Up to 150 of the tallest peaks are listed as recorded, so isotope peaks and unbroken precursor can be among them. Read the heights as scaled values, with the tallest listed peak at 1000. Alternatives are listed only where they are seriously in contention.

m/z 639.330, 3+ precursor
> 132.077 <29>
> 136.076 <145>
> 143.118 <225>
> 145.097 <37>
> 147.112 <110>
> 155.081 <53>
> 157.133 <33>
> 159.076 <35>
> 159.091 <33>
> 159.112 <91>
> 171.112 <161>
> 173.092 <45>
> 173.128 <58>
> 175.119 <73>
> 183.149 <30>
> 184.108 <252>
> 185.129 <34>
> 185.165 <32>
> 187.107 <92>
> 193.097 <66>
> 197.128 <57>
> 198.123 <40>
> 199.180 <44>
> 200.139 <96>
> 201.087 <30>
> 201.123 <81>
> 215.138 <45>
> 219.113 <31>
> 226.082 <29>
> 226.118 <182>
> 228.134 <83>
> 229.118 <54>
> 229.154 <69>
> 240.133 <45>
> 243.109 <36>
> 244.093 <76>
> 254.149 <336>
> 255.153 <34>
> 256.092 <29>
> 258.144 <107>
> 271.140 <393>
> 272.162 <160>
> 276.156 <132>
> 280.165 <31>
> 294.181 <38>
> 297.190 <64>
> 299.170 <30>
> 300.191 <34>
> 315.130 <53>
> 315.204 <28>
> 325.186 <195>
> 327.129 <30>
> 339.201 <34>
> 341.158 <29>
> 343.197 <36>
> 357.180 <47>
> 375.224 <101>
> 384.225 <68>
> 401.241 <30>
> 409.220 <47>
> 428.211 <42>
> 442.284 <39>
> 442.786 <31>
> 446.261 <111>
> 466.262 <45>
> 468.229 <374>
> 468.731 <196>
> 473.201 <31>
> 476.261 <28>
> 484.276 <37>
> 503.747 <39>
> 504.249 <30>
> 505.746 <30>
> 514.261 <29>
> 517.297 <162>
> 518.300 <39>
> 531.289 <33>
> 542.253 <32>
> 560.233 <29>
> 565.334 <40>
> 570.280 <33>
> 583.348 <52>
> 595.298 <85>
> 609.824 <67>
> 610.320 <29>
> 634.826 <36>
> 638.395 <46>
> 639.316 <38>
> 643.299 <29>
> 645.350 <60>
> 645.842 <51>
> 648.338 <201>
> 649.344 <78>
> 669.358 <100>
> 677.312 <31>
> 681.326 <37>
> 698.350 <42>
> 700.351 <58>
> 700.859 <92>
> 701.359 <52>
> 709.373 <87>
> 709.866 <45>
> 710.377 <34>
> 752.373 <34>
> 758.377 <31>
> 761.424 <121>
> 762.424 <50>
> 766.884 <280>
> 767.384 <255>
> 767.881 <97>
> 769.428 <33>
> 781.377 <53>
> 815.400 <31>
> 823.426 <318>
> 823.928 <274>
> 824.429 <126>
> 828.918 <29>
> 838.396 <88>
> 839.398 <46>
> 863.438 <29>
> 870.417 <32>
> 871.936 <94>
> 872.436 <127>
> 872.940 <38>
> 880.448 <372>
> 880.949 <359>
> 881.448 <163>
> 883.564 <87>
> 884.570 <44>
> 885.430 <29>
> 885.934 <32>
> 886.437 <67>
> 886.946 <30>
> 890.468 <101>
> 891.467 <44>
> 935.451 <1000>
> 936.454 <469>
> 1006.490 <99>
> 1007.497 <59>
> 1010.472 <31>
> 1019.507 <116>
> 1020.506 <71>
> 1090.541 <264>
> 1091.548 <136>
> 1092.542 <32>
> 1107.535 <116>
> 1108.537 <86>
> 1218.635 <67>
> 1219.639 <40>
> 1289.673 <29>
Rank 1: [Carbamidomethyl]-VNIDQAKAEELMAAVEK
Assignment confidence: 0.70
Lower-ranked matches: another sequence or form, 0.30
Labelled peaks: 147.112: y1 | 276.156: y2 | 375.224: y3 | 446.261: y4 | 517.297: y5 | 648.338: y6 | 761.424: y7 | 890.468: y8 | 1019.507: y9 | 1090.541: y10 | 1218.635: y11 | 609.824: y11(2+) | 1289.673: y12 | 645.350: y12(2+) | 709.373: y13(2+) | 766.884: y14(2+) | 823.426: y15(2+) | 880.448: y16(2+) | 271.140: b2 | 384.225: b3 | 698.350: b6 | 634.826: b11(2+) | 700.351: b12(2+) | 885.430: b16(2+) | 258.144: y2-H2O | 700.859: y13-NH3(2+) | 758.377: y14-NH3(2+) | 871.936: y16-NH3(2+) | 681.326: b6-NH3 | 315.130: int(DQA) | 357.180: int(IDQ) | 428.211: int(IDQA) | 518.300: y5+i | 649.344: y6+i | 701.359: y13-NH3(2+)+i | 762.424: y7+i | 767.384: y14(2+)+i | 767.881: y14(2+)+2i | 823.928: y15(2+)+i | 824.429: y15(2+)+2i | 872.436: y16-NH3(2+)+i | 872.940: y16-NH3(2+)+2i | 880.949: y16(2+)+i | 881.448: y16(2+)+2i | 885.934: b16(2+)+i | 891.467: y8+i | 1020.506: y9+i | 1091.548: y10+i | 1092.542: y10+2i | 1219.639: y11+i

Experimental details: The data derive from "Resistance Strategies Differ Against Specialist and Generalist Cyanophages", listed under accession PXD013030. Recorded for this sample: organism: Synechococcus; treatment: cyanophage infection. Proteins were subjected to digestion with trypsin. Acquired on Q Exactive with HCD.